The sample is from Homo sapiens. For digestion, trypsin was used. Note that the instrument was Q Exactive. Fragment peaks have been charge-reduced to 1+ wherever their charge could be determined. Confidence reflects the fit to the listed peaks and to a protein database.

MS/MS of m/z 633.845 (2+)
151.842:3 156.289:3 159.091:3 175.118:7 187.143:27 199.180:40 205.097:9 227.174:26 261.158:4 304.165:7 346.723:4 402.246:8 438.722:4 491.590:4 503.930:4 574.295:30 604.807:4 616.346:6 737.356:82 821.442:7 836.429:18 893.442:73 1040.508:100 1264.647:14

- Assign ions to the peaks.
  175.118 is y1, 402.246 is y3, 574.295 is y5, 737.356 is y6, 836.429 is y7, 893.442 is y8, 1040.508 is y9, 227.174 is b2, 438.722 is y8-NH3++, 199.180 is a2, 205.097 is internal FG, 261.158 is internal LF, 304.165 is internal FGV

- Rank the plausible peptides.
  ILFGVYGDVQR
Match probability: 99%
Alternatives: none

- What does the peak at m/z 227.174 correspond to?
  m/z 227.174 corresponds to b2, i.e. the first 2 residues (IL), charge 1+.

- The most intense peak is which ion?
  What appears at m/z 1040.508 is y9, namely the last 9 residues (FGVYGDVQR), charge 1+.

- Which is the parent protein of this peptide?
  Polypyrimidine tract-binding protein 1 (PTBP1, P26599), residues 382 to 392.